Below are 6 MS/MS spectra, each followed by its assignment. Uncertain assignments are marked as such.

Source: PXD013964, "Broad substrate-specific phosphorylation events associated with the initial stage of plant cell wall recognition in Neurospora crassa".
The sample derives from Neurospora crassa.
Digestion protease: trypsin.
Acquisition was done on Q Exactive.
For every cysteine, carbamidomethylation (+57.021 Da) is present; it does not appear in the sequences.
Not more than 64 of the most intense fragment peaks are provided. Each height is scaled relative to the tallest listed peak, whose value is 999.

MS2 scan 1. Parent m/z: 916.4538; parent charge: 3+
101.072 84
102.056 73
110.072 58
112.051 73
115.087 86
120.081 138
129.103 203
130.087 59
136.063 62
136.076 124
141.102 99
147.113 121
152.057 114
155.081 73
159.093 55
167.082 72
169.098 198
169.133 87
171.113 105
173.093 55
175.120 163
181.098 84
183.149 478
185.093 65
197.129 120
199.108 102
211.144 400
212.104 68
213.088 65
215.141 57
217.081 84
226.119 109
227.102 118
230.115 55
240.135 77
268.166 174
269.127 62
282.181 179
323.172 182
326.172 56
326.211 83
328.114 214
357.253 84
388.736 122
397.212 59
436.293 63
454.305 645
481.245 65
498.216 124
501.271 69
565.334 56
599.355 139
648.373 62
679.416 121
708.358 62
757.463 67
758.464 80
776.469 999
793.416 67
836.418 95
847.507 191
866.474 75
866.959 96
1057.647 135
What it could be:
1. DDPLGPLGASTPTATDT(+79.97)PLAPPQPPLK, 40%
2. DDPLGPLGAST(+79.97)PTATDTPLAPPQPPLK, 25%
3. DDPLGPLGAS(+79.97)TPTATDTPLAPPQPPLK, 10%
4. DDPLGPLGASTPTAT(+79.97)DTPLAPPQPPLK, 10%
Species: Neurospora crassa
Fragment assignments for the leading candidate:
* 101.072 = Q immonium
* 129.103 = y1-H2O
* 130.087 = y1-NH3
* 147.113 = y1
* 268.166 = PLG internal
* 282.181 = PLA internal
* 323.172 = PPQ internal
* 326.172 = DPL internal
* 328.114 = b3
* 357.253 = y3
* 388.736 = y7^2
* 436.293 = y4-H2O
* 454.305 = y4
* 498.216 = b5
* 565.334 = y5-NH3
* 679.416 = y6
* 708.358 = b7
* 776.469 = y7
* 836.418 = b9
* 847.507 = y8
* 1057.647 = y10

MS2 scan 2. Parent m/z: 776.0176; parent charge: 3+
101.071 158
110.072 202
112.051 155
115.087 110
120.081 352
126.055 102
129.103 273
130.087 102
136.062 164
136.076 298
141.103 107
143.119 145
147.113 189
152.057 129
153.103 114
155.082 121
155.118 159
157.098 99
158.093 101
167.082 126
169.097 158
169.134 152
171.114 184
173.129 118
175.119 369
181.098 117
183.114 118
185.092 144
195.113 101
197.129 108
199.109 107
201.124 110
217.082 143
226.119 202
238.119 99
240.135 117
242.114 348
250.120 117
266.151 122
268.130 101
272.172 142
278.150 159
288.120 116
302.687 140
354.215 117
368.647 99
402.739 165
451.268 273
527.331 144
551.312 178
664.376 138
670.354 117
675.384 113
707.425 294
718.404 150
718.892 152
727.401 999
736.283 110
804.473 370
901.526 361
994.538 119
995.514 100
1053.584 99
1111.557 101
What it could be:
1. S(+79.97)SHMSSHILPS(+79.97)TPPPPQLPR, 30%
2. S(+79.97)SHMSSHILPST(+79.97)PPPPQLPR, 30%
3. SSHMS(+79.97)SHILPS(+79.97)TPPPPQLPR, 5%
4. SS(+79.97)HMSSHILPS(+79.97)TPPPPQLPR, 5%
Fragment assignments for the leading candidate:
* 101.071 = Q immonium
* 110.072 = H immonium
* 158.093 = y1-NH3
* 175.119 = y1
* 272.172 = y2
* 354.215 = y6^2
* 368.647 = b7-H3PO4^2
* 402.739 = y7^2
* 451.268 = y8^2
* 707.425 = y6
* 736.283 = b7-H3PO4
* 804.473 = y7
* 901.526 = y8

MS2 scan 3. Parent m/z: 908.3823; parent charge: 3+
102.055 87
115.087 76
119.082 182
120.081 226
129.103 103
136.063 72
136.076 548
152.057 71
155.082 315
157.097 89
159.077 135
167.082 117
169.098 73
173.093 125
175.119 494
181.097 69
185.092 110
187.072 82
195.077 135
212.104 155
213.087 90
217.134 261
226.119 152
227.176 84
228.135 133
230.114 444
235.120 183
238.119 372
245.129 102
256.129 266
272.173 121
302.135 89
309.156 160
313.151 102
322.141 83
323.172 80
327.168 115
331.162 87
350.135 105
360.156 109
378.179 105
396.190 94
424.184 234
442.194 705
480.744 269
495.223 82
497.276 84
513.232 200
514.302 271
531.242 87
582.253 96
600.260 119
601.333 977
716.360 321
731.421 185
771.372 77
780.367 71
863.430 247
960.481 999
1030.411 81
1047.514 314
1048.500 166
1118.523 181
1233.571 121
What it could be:
1. TQTEATSDS(+79.97)YPGTADASPFDSPLER, 50%
2. TQTEATS(+79.97)DSYPGTADASPFDSPLER, 25%
3. TQTEATSDSYPGT(+79.97)ADASPFDSPLER, 10%
4. TQTEAT(+79.97)SDSYPGTADASPFDSPLER, 10%
Species: Neurospora crassa
Fragment assignments for the leading candidate:
* 102.055 = E immonium
* 120.081 = F immonium
* 136.076 = Y immonium
* 155.082 = PG internal
* 157.097 = SP-CO internal
* 159.077 = GT internal
* 167.082 = SP-H2O internal
* 173.093 = AT internal
* 175.119 = y1
* 185.092 = SP internal
* 187.072 = AD internal
* 212.104 = b2-H2O
* 213.087 = b2-NH3
* 217.134 = PF-CO internal
* 230.114 = b2
* 238.119 = PGT-H2O internal
* 245.129 = PF internal
* 256.129 = PGT internal
* 302.135 = TEA internal
* 313.151 = b3-H2O
* 327.168 = PGTA internal
* 331.162 = b3
* 350.135 = FDS internal
* 360.156 = PFD internal
* 442.194 = b4-H2O
* 480.744 = y8^2
* 497.276 = y4-NH3
* 513.232 = b5-H2O
* 514.302 = y4
* 531.242 = b5
* 601.333 = y5
* 716.360 = y6
* 771.372 = y15-H2O^2
* 780.367 = y15^2
* 863.430 = y7
* 960.481 = y8
* 1047.514 = y9
* 1233.571 = y11

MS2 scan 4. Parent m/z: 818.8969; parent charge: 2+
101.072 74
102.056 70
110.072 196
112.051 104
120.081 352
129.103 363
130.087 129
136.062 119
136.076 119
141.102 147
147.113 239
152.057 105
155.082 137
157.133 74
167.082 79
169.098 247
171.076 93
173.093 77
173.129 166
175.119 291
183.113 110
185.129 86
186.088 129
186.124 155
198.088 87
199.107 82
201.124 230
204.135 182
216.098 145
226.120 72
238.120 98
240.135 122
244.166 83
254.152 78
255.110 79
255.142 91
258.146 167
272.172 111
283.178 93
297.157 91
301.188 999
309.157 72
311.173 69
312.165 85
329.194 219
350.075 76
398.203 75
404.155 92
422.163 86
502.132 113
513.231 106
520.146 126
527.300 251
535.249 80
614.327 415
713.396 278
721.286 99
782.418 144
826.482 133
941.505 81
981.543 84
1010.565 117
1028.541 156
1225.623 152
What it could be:
1. LSIGS(+79.97)ASDIVSPTPGR, 98%
Species: Neurospora crassa
Fragment assignments:
* 173.129 = a2
* 175.119 = y1
* 183.113 = b2-H2O
* 201.124 = b2
* 240.135 = SIG-H2O internal
* 258.146 = SIG internal
* 312.165 = y3-NH3
* 329.194 = y3
* 527.300 = y5
* 614.327 = y6
* 713.396 = y7
* 826.482 = y8
* 941.505 = y9
* 1028.541 = y10
* 1225.623 = y13-H3PO4

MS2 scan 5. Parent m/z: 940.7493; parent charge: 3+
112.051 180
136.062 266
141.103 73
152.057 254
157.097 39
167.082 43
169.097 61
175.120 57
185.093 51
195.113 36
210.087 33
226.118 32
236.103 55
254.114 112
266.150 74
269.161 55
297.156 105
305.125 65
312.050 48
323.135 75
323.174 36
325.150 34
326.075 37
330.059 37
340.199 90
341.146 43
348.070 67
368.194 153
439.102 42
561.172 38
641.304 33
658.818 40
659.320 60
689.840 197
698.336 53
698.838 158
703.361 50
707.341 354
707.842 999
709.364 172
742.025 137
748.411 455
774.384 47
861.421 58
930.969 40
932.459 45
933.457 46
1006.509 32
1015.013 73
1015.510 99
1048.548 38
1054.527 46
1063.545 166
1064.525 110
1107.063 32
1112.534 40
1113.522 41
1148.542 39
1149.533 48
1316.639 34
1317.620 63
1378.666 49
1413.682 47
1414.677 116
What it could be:
1. ASS(+79.97)PSSPPAGGSTGVSSARPSS(+79.97)PPPPGGAR, 45%
2. AS(+79.97)SPSSPPAGGSTGVSSARPSS(+79.97)PPPPGGAR, 15%
3. ASS(+79.97)PSSPPAGGSTGVSSARPS(+79.97)SPPPPGGAR, 10%
Fragment assignments for the leading candidate:
* 175.120 = y1
* 226.118 = PAG internal
* 266.150 = PPA internal
* 323.174 = PPAG internal
* 325.150 = b4-H3PO4
* 326.075 = b3
* 698.336 = y14-H2O^2
* 698.838 = y14-NH3^2
* 707.341 = y14^2
* 748.411 = y8
* 930.969 = y21-H3PO4^2
* 1015.013 = y23-H3PO4^2
* 1015.510 = y23-H3PO4^2 iso1
* 1063.545 = y24-H3PO4^2
* 1107.063 = y25-H3PO4^2
* 1112.534 = y24^2
* 1413.682 = y14

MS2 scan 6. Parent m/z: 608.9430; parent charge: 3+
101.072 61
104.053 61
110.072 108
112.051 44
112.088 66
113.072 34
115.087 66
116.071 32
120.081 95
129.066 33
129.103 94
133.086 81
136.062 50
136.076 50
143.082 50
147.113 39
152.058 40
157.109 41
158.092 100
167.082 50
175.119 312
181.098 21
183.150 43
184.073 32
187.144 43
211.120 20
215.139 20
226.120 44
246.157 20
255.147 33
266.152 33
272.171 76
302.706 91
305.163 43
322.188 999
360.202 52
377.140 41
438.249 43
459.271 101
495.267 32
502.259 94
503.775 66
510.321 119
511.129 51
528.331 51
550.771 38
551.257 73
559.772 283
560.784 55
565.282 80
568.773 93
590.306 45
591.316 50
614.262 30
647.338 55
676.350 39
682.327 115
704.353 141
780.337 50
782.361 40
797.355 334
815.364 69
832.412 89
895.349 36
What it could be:
1. SMTNT(+79.97)PPALGAGGMVNAR, 80%
2. S(+79.97)MTNTPPALGAGGMVNAR, 10%
3. SMT(+79.97)NTPPALGAGGMVNAR, 5%
Species: Neurospora crassa
Fragment assignments for the leading candidate:
* 104.053 = M immonium
* 112.088 = R-NH3 immonium
* 157.109 = y1-H2O
* 158.092 = y1-NH3
* 175.119 = y1
* 246.157 = y2
* 360.202 = y3
* 459.271 = y4
* 590.306 = y5
* 614.262 = b6-H3PO4
* 647.338 = y6
* 704.353 = y7
* 782.361 = b8-H3PO4
* 832.412 = y9